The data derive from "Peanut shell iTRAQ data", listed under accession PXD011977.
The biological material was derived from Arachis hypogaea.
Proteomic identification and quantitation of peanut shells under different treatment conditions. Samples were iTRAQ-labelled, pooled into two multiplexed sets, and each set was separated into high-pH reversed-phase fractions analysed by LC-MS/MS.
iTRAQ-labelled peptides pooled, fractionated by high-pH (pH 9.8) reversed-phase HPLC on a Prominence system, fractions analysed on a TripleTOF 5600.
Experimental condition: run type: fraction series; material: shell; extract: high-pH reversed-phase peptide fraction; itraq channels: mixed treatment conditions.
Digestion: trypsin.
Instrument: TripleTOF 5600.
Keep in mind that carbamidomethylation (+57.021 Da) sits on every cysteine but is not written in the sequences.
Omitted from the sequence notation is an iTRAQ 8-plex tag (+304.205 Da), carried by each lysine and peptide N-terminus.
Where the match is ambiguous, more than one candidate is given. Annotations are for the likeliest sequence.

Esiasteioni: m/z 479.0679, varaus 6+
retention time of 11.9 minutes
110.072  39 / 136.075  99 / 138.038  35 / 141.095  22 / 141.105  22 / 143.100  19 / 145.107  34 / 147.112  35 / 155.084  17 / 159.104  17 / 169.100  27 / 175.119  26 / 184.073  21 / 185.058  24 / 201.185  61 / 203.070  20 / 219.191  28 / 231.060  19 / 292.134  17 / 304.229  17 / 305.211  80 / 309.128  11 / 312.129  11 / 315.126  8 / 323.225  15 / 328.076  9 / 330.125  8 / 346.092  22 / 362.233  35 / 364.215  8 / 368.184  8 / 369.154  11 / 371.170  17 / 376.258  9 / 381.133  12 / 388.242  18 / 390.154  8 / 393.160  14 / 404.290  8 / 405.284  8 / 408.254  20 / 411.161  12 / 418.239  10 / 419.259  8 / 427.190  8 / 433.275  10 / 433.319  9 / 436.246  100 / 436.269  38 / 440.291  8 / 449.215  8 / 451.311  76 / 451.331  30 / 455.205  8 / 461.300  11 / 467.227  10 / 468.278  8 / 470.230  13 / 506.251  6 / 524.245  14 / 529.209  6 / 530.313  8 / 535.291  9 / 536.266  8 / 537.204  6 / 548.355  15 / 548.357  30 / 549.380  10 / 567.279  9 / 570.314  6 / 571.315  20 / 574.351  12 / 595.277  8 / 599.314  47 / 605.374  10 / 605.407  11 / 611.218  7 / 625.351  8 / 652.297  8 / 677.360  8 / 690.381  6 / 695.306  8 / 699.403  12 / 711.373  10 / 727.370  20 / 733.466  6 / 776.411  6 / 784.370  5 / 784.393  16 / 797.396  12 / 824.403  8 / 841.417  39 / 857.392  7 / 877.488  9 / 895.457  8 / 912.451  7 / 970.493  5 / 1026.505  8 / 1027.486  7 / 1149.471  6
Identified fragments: 136.075 is immonium Y, 305.211 is cleaved tag, 315.126 is int. AGGE, 330.125 is int. VDD, 408.254 is a1, 427.190 is int. PAGGSG, 436.246 is b1, 451.311 is y1, 571.315 is a2, 599.314 is b2, 727.370 is b3, 784.393 is b4, 824.403 is b5-NH3, 841.417 is b5, 877.488 is y7, 912.451 is b6, 1026.505 is b8
Rank 1: MYQGGAGGEVDDDAPPAGGSGAGPK, probability 90%
Molecular formula: C107[13C]14H189N33[15N]2O43S
Share of listed intensity explained: 32%
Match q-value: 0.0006
Protein's organism: Arachis hypogaea
Precursor neutral mass: 2868.364 Da